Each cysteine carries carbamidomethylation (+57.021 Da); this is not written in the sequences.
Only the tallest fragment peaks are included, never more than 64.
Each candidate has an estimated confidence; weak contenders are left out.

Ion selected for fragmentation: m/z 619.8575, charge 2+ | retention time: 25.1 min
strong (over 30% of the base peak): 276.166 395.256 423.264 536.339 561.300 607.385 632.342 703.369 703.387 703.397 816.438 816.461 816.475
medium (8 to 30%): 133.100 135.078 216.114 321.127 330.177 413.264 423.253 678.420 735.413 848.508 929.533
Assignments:
mz,ion
276.166,y2
423.264,b4
536.339,b5
561.300,y5
607.385,b6
632.342,y6
678.420,b7
703.369,y7
816.461,y8
848.508,b9
929.533,y9
Ranked matches:
1. [-17.0265]-QVVILAAGLDTR: confident, 99%
Molecular formula: C55H95N15O17 | Matched intensity: 62% | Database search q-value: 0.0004 | Precursor neutral mass: 1237.700 Da | Residues whose order the peaks leave open: Q1-V3, G8-L9, T11-R12

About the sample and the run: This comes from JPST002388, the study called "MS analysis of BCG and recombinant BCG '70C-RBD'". Sample conditions: organism: Mycobacterium bovis BCG; medium: Sauton medium; extract: SDS-PAGE gel band, in-gel trypsin digest. The peptides come from proteins digested with trypsin. The experiment used TripleTOF 5600 as its mass spectrometer.